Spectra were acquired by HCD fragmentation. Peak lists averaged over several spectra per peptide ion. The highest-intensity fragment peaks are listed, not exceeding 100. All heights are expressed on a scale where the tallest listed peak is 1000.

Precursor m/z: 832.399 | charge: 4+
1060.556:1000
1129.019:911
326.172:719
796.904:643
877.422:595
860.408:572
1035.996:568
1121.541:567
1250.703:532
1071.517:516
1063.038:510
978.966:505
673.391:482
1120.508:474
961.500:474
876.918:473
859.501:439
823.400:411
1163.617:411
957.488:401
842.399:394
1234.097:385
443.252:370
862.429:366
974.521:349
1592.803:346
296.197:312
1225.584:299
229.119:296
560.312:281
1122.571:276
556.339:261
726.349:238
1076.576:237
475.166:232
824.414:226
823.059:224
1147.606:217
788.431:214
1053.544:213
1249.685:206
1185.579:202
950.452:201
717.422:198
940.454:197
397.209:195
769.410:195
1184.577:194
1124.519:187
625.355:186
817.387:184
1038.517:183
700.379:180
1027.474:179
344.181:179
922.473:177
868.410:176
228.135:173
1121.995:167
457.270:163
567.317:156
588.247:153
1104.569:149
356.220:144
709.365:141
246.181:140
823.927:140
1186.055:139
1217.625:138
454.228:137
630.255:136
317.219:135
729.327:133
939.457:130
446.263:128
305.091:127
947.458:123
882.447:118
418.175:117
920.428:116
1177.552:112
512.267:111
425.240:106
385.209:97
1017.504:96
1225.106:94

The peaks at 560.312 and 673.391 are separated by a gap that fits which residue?
The distance between the peaks is 113.079, which fits the residue mass of leucine or isoleucine (L/I), 113.084.

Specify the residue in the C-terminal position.
Residue: lysine (K).

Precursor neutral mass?
It comes to 3325.567 Da, via (m/z − 1.00728) × 4.

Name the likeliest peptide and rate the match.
{"VTLELSGC[+57.0215]PIDANGFC[+57.0215]PMDKFDSVLNEAVK": 0.99}

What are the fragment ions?
228.135 is int(LN), 229.119 is int(ID), 246.181 is y2, 296.197 is b3-H2O, 305.091 is int(SGC[+57.0215]), 317.219 is y3, 326.172 is int(PID), 344.181 is int(TLE), 356.220 is int(LEL), 397.209 is int(PIDA), 418.175 is int(LSGC[+57.0215]), 425.240 is b4-H2O, 443.252 is b4, 446.263 is y4, 457.270 is int(TLEL), 556.339 is b5, 560.312 is y5, 625.355 is y11++, 673.391 is y6, 700.379 is b7, 796.904 is y14++, 823.059 is y22+++, 823.400 is y22+++ isotope, 842.399 is b8-H2O, 859.501 is y8, 860.408 is b8, 868.410 is y15-NH3++, 876.918 is y15++, 877.422 is y15++ isotope, 939.457 is b9-H2O, 950.452 is y16++, 957.488 is b9, 974.521 is y9, 978.966 is y17++, 1027.474 is y18-NH3++, 1035.996 is y18++, 1071.517 is y19++, 1104.569 is y10-NH3, 1120.508 is y20-NH3++, 1129.019 is y20++, 1185.579 is b11, 1225.106 is y22-H2O++, 1234.097 is y22++, 1249.685 is y11, 1592.803 is y14

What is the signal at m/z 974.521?
Identity of m/z 974.521: y9 - the last 9 residues (DSVLNEAVK), charge 1+.

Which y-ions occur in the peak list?
y2, y3, y4, y5, y6, y8, y9, y11, y14, y15, y16, y17, y18, y19, y20 and y22.

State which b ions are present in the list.
b4, b5, b7, b8, b9 and b11.